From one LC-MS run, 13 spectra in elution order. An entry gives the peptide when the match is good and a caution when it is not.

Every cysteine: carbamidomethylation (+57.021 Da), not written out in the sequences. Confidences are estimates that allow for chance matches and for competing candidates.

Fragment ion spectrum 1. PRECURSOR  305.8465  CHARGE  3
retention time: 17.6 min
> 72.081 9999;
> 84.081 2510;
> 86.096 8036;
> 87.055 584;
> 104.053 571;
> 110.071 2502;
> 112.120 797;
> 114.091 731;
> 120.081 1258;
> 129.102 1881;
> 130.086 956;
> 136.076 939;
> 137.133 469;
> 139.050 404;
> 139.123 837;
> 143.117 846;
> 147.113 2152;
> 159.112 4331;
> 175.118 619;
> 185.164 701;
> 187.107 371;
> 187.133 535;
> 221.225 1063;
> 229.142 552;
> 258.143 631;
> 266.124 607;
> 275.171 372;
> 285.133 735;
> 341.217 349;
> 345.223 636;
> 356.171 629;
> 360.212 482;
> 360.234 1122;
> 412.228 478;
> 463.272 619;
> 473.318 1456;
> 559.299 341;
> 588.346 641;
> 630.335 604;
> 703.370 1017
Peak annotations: y1 +K at 147.113, y3 +GR at 360.234, y4 +I at 473.318, y5 +D at 588.346, y6 +N[Deamidated] at 703.370, y1-H2O at 129.102, y1-NH3 at 130.086, a2 at 185.164, imm(V) at 72.081, imm(K-NH3) at 84.081, imm(L/I) at 86.096
Likeliest peptide: LVN[Deamidated]DIGRK (secure, 99%)
Elemental formula: C39H70N12O13
Matched intensity: 56%
Order not fixed by the main ion series: L1-V2, G6-R7

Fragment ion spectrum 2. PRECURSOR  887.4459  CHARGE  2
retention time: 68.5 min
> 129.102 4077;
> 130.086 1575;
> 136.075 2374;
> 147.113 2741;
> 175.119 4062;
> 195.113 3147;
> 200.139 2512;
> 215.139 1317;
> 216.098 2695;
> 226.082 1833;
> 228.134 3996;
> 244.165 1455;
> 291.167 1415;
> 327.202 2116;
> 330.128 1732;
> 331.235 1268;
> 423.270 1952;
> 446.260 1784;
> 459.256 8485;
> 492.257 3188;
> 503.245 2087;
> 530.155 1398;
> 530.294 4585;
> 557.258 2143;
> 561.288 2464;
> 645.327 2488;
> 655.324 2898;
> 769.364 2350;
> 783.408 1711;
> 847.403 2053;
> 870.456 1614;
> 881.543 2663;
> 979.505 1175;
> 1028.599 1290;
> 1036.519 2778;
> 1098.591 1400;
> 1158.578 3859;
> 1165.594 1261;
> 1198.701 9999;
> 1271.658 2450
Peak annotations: y1 +K at 147.113, y3 +GS at 291.167, y5 +PA at 459.256, y6 +A at 530.294, y7 +D at 645.327, y12 at 1158.578, y13 +I at 1271.658, b5 at 503.245, y1-H2O at 129.102, y1-NH3 at 130.086, int(AGS) at 216.098, int(NVI) at 327.202
Likeliest peptide: STTNVITNANLDAPAGSK (probable, 90%)
Elemental formula: C73H124N22O29
Matched intensity: 36%
Peptide ends: one end was not made by the enzyme
Order not fixed by the main ion series: S1-V5, T7-L11, P14-A15, G16-S17

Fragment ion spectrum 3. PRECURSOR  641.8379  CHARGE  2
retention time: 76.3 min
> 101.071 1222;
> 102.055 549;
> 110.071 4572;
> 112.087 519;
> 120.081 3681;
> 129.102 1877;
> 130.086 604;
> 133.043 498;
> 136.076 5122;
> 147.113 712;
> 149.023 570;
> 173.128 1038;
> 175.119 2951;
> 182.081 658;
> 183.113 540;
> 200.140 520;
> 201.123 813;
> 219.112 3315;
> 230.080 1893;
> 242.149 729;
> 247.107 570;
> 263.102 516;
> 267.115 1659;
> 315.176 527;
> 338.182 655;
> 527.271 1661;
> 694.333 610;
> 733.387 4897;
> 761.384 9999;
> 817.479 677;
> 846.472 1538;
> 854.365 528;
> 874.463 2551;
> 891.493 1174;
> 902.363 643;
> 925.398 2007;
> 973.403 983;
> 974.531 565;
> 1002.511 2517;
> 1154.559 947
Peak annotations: y1 +Y at 182.081, b4 at 527.271, b6 +PH at 761.384, b7 +L at 874.463, b8 +Q at 1002.511, a6 at 733.387, a7 at 846.472, a8 at 974.531, int(LQ) at 242.149, imm(Q) at 101.071, imm(H) at 110.071, imm(R-NH3) at 112.087, imm(Y) at 136.076
Likeliest peptide: RPWSPHLQVY (secure, 98%)
Elemental formula: C61H87N17O14
Matched intensity: 54%
Peptide ends: one end was not made by the enzyme
Order not fixed by the main ion series: R1-S4, P5-H6

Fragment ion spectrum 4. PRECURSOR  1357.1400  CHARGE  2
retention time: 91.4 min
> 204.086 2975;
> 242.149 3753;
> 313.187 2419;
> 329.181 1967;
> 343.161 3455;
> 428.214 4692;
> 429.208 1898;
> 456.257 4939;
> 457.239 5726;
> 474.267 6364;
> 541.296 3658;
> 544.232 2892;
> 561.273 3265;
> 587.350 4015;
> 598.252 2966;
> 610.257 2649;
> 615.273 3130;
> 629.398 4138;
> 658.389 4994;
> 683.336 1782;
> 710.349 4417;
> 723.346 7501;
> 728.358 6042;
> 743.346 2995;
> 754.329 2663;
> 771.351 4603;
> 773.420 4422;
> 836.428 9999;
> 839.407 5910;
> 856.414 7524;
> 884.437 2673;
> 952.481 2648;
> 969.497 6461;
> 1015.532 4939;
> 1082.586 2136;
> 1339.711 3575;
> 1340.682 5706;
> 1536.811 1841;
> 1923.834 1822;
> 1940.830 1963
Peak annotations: b7 at 610.257, b8 +L at 723.346, b9 +I at 836.428, b20 at 1940.830, b20-NH3 at 1923.834
Likeliest peptide: GAHEASGLIGTEGNSQTSDQPTTQLAAA with an M+1 precursor (uncertain, 50%); or GAHEASGLIGTEGNSQTSDQPTTQ[Deamidated]LAAA (outside chance, 10%); or something else (uncertain, 40%)
The extra dalton could be deamidation or an isotope peak.

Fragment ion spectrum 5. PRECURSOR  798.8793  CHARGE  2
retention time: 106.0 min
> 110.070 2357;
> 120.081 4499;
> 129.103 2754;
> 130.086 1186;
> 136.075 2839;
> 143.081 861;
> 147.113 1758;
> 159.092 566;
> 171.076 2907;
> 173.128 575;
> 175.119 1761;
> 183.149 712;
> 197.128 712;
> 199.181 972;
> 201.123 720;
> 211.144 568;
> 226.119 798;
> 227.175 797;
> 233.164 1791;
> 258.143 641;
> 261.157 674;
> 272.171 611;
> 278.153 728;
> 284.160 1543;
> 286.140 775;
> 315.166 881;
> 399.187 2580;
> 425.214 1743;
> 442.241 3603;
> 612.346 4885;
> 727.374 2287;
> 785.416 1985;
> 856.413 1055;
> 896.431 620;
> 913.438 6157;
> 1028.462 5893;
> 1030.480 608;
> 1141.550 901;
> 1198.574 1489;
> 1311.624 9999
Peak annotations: y1 +R at 175.119, y2 +P at 272.171, y4 +P[Oxidation]G at 442.241, y6 +GL at 612.346, y7 +D at 727.374, y8 +E at 856.413, y9 +G at 913.438, y10 +D at 1028.462, y11 +L at 1141.550, y12 +G at 1198.574, y13 +P[Oxidation] at 1311.624, b3 +DGL at 286.140, b4 +P[Oxidation] at 399.187, y4-NH3 at 425.214, a3 at 258.143, int(P[Oxidation]G-CO) at 143.081, int(P[Oxidation]G) at 171.076, int(GLP[Oxidation]) at 284.160
Likeliest peptide: DGLP[Oxidation]GLDGEDGLP[Oxidation]GPR (favoured, 75%); or something else (outside chance, 25%)

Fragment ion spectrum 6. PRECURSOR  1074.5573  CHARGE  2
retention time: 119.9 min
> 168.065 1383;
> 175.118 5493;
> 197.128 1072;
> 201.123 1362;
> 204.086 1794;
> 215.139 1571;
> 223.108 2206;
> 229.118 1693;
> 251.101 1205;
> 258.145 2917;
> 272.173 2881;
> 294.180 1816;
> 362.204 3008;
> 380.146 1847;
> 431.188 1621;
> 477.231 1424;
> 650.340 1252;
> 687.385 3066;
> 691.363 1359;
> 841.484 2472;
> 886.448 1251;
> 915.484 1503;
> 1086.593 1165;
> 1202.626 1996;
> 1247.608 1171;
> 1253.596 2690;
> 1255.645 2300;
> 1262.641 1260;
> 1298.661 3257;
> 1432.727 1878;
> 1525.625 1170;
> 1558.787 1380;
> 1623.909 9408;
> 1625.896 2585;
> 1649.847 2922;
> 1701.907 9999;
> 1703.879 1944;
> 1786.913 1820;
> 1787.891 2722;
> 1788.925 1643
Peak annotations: y3 +SQK at 362.204, y4 +D at 477.231, y6 +TL at 691.363, b2 +LD at 229.118, b8 at 886.448, b11 +PYT at 1247.608, b14 +PIT at 1558.787, b16 +LD at 1786.913, a2 at 201.123, a3 at 258.145
Likeliest peptide: LDGN[Deamidated]MVVRPYTPITLDSQK (favoured, 80%); or something else (outside chance, 20%)

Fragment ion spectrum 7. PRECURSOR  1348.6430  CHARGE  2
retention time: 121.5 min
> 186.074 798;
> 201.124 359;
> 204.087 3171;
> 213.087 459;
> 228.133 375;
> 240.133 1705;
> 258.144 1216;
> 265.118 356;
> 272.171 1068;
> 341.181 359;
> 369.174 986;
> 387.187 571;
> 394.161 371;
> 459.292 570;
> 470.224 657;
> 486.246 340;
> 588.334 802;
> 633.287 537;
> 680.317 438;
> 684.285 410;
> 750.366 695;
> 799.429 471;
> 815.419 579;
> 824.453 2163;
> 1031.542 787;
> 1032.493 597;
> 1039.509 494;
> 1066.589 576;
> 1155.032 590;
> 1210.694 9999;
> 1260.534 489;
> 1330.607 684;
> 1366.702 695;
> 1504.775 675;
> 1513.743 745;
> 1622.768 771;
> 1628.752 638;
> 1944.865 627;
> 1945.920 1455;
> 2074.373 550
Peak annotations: y4 at 459.292, y5 +E at 588.334, y7 +HV at 824.453, y9 +LE at 1066.589, y12 +GQD at 1366.702, y13 +F at 1513.743, y17 at 1945.920, y20++ +TYV at 1155.032, b2 +EK at 258.144, b3 +E at 387.187, b6 +TYV at 750.366, b2-H2O at 240.133, b3-H2O at 369.174, b4-H2O at 470.224, b5-H2O at 633.287, int(ETY) at 394.161
Likeliest peptide: EKETYVTSEDFGQDLEHVEALQK with an M+1 precursor (probable, 90%)
Elemental formula: C117H179N29O44
Matched intensity: 36%
Order not fixed by the main ion series: E1-K2, T4-V6, T7-D10, G12-D14, L15-E16, H17-V18, A20-K23

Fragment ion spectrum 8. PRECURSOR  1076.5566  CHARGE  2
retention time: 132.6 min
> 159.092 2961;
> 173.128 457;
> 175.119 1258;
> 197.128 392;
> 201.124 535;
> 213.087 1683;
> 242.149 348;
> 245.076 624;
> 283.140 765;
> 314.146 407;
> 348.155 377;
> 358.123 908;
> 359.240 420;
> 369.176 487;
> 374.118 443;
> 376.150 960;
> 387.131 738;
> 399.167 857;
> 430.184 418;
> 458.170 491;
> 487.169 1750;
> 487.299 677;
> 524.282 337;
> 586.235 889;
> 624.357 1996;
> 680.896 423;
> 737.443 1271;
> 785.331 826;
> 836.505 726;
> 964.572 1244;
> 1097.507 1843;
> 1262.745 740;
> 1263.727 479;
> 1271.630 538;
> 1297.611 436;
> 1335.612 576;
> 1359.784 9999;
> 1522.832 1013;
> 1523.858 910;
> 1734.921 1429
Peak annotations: y1 +R at 175.119, y3 +AI at 359.240, y4 +Q at 487.299, y5 +H at 624.357, y6 +I at 737.443, y7 +V at 836.505, y8 +Q at 964.572, y11 +GQL at 1262.745, y12 +P at 1359.784, y13 +Y at 1522.832, y15 +PD at 1734.921, b2-H2O at 213.087, b3-H2O at 399.167, int(QL) at 242.149, int(PGQ) at 283.140, int(PDY) at 376.150, int(PGQLQ) at 524.282, imm(W) at 159.092
Likeliest peptide: ETWPDYPGQLQVIHQAIR with an M+1 precursor (secure, 99%)
Elemental formula: C98H147N27O28
Matched intensity: 66%
Order not fixed by the main ion series: E1-W3, P4-D5, G8-L10, A16-I17

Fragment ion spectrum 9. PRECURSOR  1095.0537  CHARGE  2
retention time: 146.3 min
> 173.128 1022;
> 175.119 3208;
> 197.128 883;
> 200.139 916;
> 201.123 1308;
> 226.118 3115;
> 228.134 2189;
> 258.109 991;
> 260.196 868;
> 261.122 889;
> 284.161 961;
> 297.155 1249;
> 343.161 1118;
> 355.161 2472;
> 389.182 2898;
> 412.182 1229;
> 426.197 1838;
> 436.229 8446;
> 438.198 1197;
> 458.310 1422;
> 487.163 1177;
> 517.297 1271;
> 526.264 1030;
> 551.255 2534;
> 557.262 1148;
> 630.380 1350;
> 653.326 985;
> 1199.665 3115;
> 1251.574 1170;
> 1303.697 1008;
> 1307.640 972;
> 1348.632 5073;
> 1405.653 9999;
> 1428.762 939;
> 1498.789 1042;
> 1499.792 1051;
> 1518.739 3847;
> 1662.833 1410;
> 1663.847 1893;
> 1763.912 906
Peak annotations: none made
Likeliest peptide: no confident match

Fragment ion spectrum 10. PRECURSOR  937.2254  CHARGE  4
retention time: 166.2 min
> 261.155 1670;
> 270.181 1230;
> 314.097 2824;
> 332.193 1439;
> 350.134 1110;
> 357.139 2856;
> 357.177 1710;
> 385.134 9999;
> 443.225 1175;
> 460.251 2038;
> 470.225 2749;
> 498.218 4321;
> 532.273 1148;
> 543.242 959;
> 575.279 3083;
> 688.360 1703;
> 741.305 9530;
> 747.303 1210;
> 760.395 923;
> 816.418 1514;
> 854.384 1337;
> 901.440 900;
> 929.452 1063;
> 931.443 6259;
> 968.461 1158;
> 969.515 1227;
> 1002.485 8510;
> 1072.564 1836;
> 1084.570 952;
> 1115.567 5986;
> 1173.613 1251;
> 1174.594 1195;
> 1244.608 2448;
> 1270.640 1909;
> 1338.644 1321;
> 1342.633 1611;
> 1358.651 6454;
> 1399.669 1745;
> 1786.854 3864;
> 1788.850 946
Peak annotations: y4 at 532.273, y9 at 1072.564, y10 +T at 1173.613, y15 at 1786.854, b3 +VGL at 270.181
Likeliest peptide: VGLLSFDLPQQGDM[Oxidation]VLTKPYSEHTAQIIDEEVR with an M+1 precursor (uncertain, 50%); or VGLLSFDLPQQ[Deamidated]GDM[Oxidation]VLTKPYSEHTAQIIDEEVR (outside chance, 10%); or something else (uncertain, 40%)
The extra dalton could be deamidation or an isotope peak.

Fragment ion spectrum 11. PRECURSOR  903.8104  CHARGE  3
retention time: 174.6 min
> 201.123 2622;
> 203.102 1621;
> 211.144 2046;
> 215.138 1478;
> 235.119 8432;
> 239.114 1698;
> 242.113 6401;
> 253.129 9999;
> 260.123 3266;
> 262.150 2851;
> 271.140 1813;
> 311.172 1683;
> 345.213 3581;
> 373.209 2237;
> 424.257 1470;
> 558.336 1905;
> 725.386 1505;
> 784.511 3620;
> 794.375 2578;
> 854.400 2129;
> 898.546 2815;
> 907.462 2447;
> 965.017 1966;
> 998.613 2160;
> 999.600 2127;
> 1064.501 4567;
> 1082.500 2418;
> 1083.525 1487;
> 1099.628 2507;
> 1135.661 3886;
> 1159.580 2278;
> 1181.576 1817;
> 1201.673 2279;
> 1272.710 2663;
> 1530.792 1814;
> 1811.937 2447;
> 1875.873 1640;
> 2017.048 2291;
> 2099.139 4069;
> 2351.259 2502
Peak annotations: y5 at 558.336, y7 +LI at 784.511, y9 +VD at 998.613, y10 +H at 1135.661, y11 +H at 1272.710, y13 +EE at 1530.792, y17++ at 965.017, y19 +GI at 2099.139, b3 +NGV at 271.140, y16-H2O at 1811.937, b3-H2O at 253.129, int(SPG) at 242.113, int(PGVG) at 311.172, int(PGVGI) at 424.257
Likeliest peptide: NGVSPGVGIVQ[Deamidated]AVEEHHVDLIVIGNR (favoured, 80%); or something else (outside chance, 20%)

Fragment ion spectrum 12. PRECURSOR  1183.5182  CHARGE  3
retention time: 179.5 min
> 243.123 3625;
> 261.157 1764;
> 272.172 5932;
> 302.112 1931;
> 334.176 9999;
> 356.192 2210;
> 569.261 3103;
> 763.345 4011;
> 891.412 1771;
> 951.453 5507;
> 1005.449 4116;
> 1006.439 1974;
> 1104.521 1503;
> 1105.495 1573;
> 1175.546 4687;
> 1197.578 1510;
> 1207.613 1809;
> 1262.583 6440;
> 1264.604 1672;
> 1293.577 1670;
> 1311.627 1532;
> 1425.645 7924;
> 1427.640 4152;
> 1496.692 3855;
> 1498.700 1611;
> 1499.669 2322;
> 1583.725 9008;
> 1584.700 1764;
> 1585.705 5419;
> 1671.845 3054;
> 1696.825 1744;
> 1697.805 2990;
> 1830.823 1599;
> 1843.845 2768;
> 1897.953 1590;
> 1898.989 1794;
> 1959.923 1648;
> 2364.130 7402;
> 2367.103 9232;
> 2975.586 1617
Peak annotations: y2 +PR at 272.172, y4 +CH at 569.261, y6 +GH at 763.345, y7 +Q at 891.412, y8 +N at 1005.449, y9 +V at 1104.521, y10 +A at 1175.546, y11 +S at 1262.583, y12 +Y at 1425.645, y13 +A at 1496.692, y14 +S at 1583.725, y15 +L at 1696.825, y16 +F at 1843.845, b3 +GIY at 334.176, b11 at 1293.577, int(WD) at 302.112
Likeliest peptide: GIYVWDVEGNCYMDFLSAYSAVNQGHCHPR with an M+3 precursor (favoured, 80%); or GIYVWDVEGN[Deamidated]CYMDFLSAYSAVNQGHCHPR with an M+2 precursor (outside chance, 20%)
The extra dalton could be deamidation or an isotope peak.

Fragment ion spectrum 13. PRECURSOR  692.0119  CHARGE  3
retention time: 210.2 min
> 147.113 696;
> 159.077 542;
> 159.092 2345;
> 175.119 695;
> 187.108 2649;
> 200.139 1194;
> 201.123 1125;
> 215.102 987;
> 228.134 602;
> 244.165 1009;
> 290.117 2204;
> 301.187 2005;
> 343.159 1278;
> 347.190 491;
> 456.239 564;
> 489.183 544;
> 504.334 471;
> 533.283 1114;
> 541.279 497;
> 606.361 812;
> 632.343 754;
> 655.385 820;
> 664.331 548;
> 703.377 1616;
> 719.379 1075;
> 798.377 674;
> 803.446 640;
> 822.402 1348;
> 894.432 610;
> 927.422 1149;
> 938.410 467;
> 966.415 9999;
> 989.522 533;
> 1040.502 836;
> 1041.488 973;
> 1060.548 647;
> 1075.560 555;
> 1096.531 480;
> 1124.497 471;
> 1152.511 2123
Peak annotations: y1 +K at 147.113, y3 +AE at 347.190, y5 +SV at 533.283, y6 +M at 664.331, y8 +SA at 822.402, b2 +NL at 228.134, a2 at 200.139
Likeliest peptide: NLVDQLYELYSAMSVAEK with an M+1 precursor (probable, 90%)
Elemental formula: C92H145N21O31S
Matched intensity: 12%
Order not fixed by the main ion series: N1-L2, V3-Y10, S11-A12, S14-V15, A16-E17

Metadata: Organism of origin: Schistosoma mansoni. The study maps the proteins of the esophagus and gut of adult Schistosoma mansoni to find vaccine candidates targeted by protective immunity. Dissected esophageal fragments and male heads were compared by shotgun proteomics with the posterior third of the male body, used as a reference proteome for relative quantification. The digesting enzyme was trypsin.